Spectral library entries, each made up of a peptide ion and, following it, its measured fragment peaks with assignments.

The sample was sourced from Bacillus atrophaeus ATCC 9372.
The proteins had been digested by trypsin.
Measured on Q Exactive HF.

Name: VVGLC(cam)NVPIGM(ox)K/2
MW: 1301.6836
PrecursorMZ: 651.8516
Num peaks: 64
102.055 5
110.071 4
120.081 7
129.102 25 y1-H2O
130.087 14 y1-NH3
133.043 15 imm. C(cam)
136.075 8
143.117 13 GL-CO internal
147.113 13 y1
157.097 8 VG internal
171.113 6 GL internal
171.149 96 a2
173.128 9
175.107 10
185.091 7
199.107 6
199.144 36 b2
201.123 16
203.103 14
215.138 5
227.102 14
243.133 6
256.165 42 b3
270.180 4 VGL internal
275.080 8 C(cam)N internal
287.170 5 y3-CH4SO
341.253 13
351.168 20 y3
356.143 10
359.027 5
374.147 9 C(cam)NV internal
415.200 5 PIGM(ox) internal
464.256 4 y4
467.724 6 y8 2+
497.307 49 y5-CH4SO
499.231 6
501.302 18
527.227 10
537.777 19
543.294 6
544.254 10
561.211 5
561.306 100 y5
570.286 5
598.294 6
626.289 7 b6-NH3
643.316 6 b6
660.372 11 y6
705.325 5
710.412 11 y7-CH4SO
719.406 7
774.416 19 y7
803.337 5
826.356 12
848.442 12
867.376 4
870.449 20 y8-CH4SO
875.891 11
917.440 5
934.445 33 y8
977.494 6
1040.554 30 y10-CH4SO
1044.506 5
1104.548 35 y10
Confidence: very high, 99%

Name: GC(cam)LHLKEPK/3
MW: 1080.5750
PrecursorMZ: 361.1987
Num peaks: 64
75.056 17
84.081 21 imm. K-NH3
86.097 26 imm. L/I
87.056 4
98.984 6
101.071 10
102.055 3 imm. E
110.072 9 imm. H
116.070 3
119.085 4
128.107 3
129.018 5
129.102 24 y1-H2O
130.086 7 y1-NH3
133.043 3 imm. C(cam)
147.112 26 y1
166.061 3
173.128 100
185.081 7
190.065 5 a2
201.033 7
201.123 14
209.050 18
215.138 4
216.134 3
218.060 7 b2
223.154 5
226.154 7 y2-H2O
229.114 4
234.122 5
234.146 4
240.133 3
242.186 3
244.165 26 y2
247.122 9
248.160 10
249.119 3
251.150 15 y4 2+
265.132 3
266.926 9
284.937 3
291.166 19
303.036 28
319.173 3
328.179 3
329.669 11
336.517 6
342.191 7 y8 3+
343.104 7
343.885 4
355.197 5 b6 2+
364.233 3 LHL internal
367.222 4 y6-H2O 2+
371.224 5
376.226 9 y6 2+
378.924 5
390.234 9
432.768 8 y7 2+
490.280 3
501.262 18
502.273 7
519.278 34
603.363 4
614.380 11 y5
Confidence: very high, 99%

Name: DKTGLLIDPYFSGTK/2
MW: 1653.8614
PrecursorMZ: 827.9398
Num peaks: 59
120.080 4 imm. F
129.102 51 y1-H2O
136.075 10 imm. Y
147.112 8 y1
150.050 4
171.113 4 GL internal
175.118 9
184.106 4
198.122 5
199.180 7
201.122 5
209.092 8
226.118 25 b2-H2O
244.128 25 b2
272.158 10 TGL internal
283.140 6
293.917 4
303.421 4
305.178 4 y3
312.176 10
327.165 5 b3-H2O
345.177 8 b3
374.200 4 y4-H2O
385.242 7 TGLL internal
392.212 17 y4
402.194 5 b4
469.274 5
478.461 4
487.286 5 a5
497.270 5 b5-H2O
501.639 4
515.277 11 b5
534.188 4
539.276 17 y5
600.371 4 a6
628.365 14 b6
679.407 4
702.336 4 y6
741.448 11 b7
747.332 5
770.909 6
781.385 5 y7-H2O
799.398 100 y7
818.931 5 precursor-H2O 2+
819.425 5 precursor-NH3 2+
856.476 10 b8
914.423 35 y8
961.482 6
1027.513 42 y9
1028.498 15
1101.865 5
1130.491 5
1140.595 38 y10
1141.585 17
1253.668 9 y11
1310.697 26 y12
1411.754 21 y13
1412.722 16
1459.733 4
Confidence: very high, 99%

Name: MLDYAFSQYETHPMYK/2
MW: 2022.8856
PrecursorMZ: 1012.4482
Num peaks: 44
172.114 13
186.851 7
217.137 45 a2
235.106 12 YA internal
245.131 28 b2
251.102 15 DY-CO internal
279.096 16 DY internal
310.174 23 y2
333.174 7
350.134 40 DYA internal
360.157 76 b3
366.147 7
386.173 11
392.175 11 LDY internal
463.218 10 LDYA internal
495.227 20
523.221 13 b4
538.266 100 y4
566.258 9 a5
594.254 12 b5
597.257 8
628.249 9
657.304 11
675.324 15 y5
718.302 14
728.733 7
746.301 15
776.366 28 y6
785.356 9
865.376 11
893.379 17
905.404 25 y7
906.441 9
964.408 9
1068.469 45 y8
1179.519 10 y9-NH3
1196.525 15 y9
1213.218 8
1283.561 73 y10
1430.644 49 y11
1486.586 10
1501.657 31 y12
1664.718 12 y13
1779.741 11 y14
Confidence: very high, 99%